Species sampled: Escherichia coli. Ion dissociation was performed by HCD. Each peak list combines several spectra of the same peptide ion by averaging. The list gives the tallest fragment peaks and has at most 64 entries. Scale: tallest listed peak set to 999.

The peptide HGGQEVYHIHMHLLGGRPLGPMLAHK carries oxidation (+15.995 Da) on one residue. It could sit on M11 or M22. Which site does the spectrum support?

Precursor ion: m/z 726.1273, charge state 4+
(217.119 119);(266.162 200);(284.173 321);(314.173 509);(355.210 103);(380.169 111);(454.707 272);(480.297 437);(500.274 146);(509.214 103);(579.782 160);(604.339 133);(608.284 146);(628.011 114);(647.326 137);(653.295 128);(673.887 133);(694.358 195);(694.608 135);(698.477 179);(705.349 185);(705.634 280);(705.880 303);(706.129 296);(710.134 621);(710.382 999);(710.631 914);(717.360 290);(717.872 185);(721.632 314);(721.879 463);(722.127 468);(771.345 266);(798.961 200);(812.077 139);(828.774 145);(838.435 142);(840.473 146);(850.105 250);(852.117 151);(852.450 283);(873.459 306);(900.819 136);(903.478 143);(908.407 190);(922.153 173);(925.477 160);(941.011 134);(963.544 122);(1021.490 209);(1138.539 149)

The evidence from b11 2+ at 653.295, y13 2+ at 673.887 and y15 2+ at 798.961 fits M11 and not M22. The modification is assigned to M11: HGGQEVYHIHM(ox)HLLGGRPLGPMLAHK.

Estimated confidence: 98%
Identified fragments:
710.382	prec-CH4SO 4+ iso1
710.631	prec-CH4SO 4+ iso2
710.134	prec-CH4SO 4+
722.127	prec-NH3 4+ iso1
721.879	prec-NH3 4+
284.173	y2
721.632	prec-H2O 4+
873.459	b24 3+
454.707	b8 2+
771.345	b7
1021.490	b9
266.162	y2-H2O
798.961	y15 2+
908.407	b8
922.153	y25 3+
579.782	b10 2+
608.284	b6
812.077	b22 3+
941.011	y17 2+
673.887	y13 2+
653.295	b11 2+
963.544	y9
380.169	b4
355.210	y3
509.214	b5